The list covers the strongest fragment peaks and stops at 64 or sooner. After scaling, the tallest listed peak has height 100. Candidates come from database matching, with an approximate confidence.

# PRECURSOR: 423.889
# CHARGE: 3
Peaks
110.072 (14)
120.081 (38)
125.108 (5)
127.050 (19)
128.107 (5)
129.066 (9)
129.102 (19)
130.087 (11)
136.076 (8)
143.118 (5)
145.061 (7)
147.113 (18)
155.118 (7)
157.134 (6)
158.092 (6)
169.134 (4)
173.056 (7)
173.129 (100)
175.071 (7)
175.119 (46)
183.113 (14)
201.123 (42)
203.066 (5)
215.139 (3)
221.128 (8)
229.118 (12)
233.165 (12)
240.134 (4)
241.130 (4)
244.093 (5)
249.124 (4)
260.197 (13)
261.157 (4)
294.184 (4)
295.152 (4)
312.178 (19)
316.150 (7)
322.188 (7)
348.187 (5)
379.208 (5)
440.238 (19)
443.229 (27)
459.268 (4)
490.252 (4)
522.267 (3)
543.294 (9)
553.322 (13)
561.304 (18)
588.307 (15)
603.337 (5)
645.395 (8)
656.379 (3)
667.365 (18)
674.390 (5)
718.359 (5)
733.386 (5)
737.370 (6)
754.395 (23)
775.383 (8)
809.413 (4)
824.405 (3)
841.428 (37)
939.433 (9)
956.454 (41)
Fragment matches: 173.129: a2; 175.119: y1; 201.123: b2; 956.454: y8; 841.428: y7; 754.395: y6; 312.178: y2; 440.238: y3; 667.365: y5; 110.072: Imm-H; 183.113: b2-H2O; 553.322: y4; 229.118: int. LD; 939.433: y8-NH3; 316.150: int. SLD; 175.071: int. SS; 737.370: y6-NH3; 158.092: y1-NH3; 203.066: int. DS; 379.208: int. LQH; 295.152: y2-NH3; 824.405: y7-NH3
ID: LSLDSSNLQHR
Assignment confidence: 99%
Elemental formula: C52H88N18O19; Theoretical neutral mass: 1268.6473 Da; Explained intensity: 55%; Bond coverage: 9 of 10; Observed mass: 1268.645 Da

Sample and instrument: Organisms in this study: Spodoptera frugiperda and Trichoplusia ni. Sample details: strain: Sf21; material: cells; extract: tryptic peptides, high pH reversed-phase prefractionated; method: MaxQuant Andromeda peak list, HCD FTMS. Digested with trypsin. The software merged each recognised isotope cluster into one peak at charge 1.